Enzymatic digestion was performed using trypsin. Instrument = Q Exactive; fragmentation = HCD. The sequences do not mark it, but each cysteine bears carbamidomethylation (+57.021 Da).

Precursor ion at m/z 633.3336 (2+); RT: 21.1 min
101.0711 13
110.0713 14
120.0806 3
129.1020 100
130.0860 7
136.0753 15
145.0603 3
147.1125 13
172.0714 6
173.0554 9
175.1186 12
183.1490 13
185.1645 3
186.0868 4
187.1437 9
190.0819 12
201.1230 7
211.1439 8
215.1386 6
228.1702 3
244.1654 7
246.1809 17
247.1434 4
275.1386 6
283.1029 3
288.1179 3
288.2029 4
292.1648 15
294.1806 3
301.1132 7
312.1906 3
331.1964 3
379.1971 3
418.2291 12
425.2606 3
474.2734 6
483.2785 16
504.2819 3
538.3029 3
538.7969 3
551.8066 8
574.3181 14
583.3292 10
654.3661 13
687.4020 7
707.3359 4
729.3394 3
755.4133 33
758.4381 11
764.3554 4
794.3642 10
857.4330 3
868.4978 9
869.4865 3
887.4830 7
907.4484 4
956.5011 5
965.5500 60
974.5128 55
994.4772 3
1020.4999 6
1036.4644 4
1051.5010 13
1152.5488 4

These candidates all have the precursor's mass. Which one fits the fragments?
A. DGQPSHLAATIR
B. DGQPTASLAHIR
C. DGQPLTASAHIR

C, sequence DGQPLTASAHIR.

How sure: 99%
Peak labels:
mz,ion
101.0711,immonium Q
110.0713,immonium H
145.0603,a2
173.0554,b2
175.1186,y1
283.1029,b3-H2O
288.2029,y2
294.1806,int. PLT-H2O
301.1132,b3
312.1906,int. PLT
425.2606,y3
474.2734,y9-H2O++
483.2785,y9++
538.3029,y10-H2O++
538.7969,y10-NH3++
583.3292,y5
654.3661,y6
755.4133,y7
868.4978,y8
965.5500,y9